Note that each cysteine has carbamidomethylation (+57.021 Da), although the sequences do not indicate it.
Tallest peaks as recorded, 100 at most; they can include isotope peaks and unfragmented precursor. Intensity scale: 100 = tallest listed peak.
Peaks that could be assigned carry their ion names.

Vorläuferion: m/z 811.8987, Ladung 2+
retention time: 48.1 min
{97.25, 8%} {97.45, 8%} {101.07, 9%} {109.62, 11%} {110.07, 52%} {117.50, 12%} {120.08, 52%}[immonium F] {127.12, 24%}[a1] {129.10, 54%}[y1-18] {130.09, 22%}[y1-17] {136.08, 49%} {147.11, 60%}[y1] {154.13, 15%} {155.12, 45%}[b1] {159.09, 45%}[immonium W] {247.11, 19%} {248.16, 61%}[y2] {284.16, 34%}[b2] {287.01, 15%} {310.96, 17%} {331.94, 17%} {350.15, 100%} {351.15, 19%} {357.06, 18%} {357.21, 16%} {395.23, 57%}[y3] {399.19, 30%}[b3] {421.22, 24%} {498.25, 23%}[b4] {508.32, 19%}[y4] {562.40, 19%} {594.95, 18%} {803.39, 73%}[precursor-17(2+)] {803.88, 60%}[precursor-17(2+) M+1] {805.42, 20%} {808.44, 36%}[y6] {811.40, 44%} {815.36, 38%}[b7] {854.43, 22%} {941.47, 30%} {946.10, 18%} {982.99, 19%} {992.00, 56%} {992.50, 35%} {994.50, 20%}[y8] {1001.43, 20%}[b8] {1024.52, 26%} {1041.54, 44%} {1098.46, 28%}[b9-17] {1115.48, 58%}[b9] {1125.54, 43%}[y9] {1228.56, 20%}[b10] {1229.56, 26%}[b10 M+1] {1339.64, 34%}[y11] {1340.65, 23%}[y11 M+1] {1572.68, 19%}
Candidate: [+26.0157]-KEDVMADWNIFTK (0.80)
Neutral mass: 1621.783 Da

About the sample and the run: Sampled organism(s): Prevotella intermedia ATCC 25611 = DSM 20706. Prevotella intermedia was fractionated into membrane, soluble, detergent-extracted inner membrane and outer membrane vesicle samples to characterise its O-glycoproteome. Some membrane and vesicle samples were partially deglycosylated with trifluoromethanesulfonic acid. Proteins were separated by SDS-PAGE into 12 gel segments, digested and analysed by LC-MS/MS. Conditions of this sample: strain: ATCC 25611. The protein sample was treated with trypsin for digestion. Spectra were acquired on Orbitrap Fusion Lumos.